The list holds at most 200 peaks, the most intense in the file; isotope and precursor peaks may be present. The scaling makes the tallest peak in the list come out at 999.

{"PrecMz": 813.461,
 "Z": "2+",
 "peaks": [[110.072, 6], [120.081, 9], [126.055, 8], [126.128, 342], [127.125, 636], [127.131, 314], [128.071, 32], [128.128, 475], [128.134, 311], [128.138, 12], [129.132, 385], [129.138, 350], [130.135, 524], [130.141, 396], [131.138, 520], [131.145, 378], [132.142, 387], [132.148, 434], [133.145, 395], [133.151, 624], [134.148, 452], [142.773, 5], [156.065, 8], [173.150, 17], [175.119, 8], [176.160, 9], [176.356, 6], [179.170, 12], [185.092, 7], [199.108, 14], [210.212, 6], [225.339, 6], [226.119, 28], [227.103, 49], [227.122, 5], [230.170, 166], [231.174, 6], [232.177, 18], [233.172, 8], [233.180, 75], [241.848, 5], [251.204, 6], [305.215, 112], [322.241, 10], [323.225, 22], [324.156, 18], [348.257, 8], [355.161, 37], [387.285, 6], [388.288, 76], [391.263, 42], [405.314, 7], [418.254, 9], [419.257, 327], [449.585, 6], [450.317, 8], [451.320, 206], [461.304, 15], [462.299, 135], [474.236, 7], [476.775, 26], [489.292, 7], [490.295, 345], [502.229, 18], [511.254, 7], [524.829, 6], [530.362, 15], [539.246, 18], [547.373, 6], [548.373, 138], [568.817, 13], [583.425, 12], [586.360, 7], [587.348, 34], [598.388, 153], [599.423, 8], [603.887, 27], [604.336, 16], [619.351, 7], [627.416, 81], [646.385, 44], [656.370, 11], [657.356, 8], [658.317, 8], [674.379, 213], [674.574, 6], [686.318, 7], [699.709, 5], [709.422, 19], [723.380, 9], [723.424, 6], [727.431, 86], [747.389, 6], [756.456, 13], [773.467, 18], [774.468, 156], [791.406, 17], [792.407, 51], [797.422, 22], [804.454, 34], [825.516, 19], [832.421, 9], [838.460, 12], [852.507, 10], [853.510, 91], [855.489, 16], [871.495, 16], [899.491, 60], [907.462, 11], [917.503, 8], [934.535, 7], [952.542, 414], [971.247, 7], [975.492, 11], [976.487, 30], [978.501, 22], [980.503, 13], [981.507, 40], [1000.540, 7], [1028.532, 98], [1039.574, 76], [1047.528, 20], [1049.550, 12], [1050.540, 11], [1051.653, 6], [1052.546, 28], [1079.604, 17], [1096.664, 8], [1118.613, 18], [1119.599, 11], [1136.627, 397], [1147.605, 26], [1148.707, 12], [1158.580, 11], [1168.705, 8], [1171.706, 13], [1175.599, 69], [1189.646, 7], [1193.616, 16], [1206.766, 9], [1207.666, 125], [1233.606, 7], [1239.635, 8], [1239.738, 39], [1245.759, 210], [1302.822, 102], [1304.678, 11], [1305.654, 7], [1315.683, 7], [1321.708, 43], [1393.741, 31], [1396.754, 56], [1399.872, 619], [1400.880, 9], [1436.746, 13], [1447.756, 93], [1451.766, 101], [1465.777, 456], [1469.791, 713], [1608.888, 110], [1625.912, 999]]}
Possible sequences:
* (tmtpro)-NAPSPQEFK(tmtpro)	very strong
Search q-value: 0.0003; Protein: Neural cell adhesion molecule 1 (NCAM1, A0A9F5MQT0); Observed mass: 1624.907 Da; Order not shown by the fragments: none
Interpreted peaks: y1 451.320, y2 598.388, y3 727.431, y4 855.489, y5 952.542, y5^2+ 476.775, y6 1039.574, y7 1136.627, y7^2+ 568.817, y8 1207.666, y8^2+ 604.336, b1 419.257, b2 490.295, b3 587.348, b4 674.379, b6 899.491, b7 1028.532, b8 1175.599, y3-H2O 709.422, y4-NH3 838.460, y5-H2O 934.535, y7-H2O 1118.613, y7-NH3 1119.599, y8-H2O 1189.646, b4-H2O 656.370, b4-NH3 657.356, b8-NH3 1158.580, a1 391.263, a2 462.299, a4 646.385, a6 871.495, a7 1000.540, a8 1147.605, precursor-H2O^2+ 804.454, precursor 1625.912, internal PQE 355.161, internal PQEF 502.229, internal PSPQE 539.246, internal PSPQEF 686.318, Imm-F 120.081, tag ion 305.215, reporter 126.128, reporter 127.125, reporter 127.131, reporter 128.128, reporter 128.134, reporter 128.138, reporter 129.132, reporter 129.138, reporter 130.135, reporter 130.141, reporter 131.138, reporter 131.145, reporter 132.142, reporter 132.148, reporter 133.145, reporter 133.151, reporter 134.148

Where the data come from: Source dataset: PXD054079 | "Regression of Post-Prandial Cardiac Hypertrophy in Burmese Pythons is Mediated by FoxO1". The sample comes from Python bivittatus. Sample details: material: heart ventricle tissue; mixed: pooled feeding timepoints (TMT multiplex). The proteins had been digested by trypsin. The peptides were measured on Q Exactive HF-X. Processing: isotope clusters collapsed and converted to charge 1; other peaks left as measured.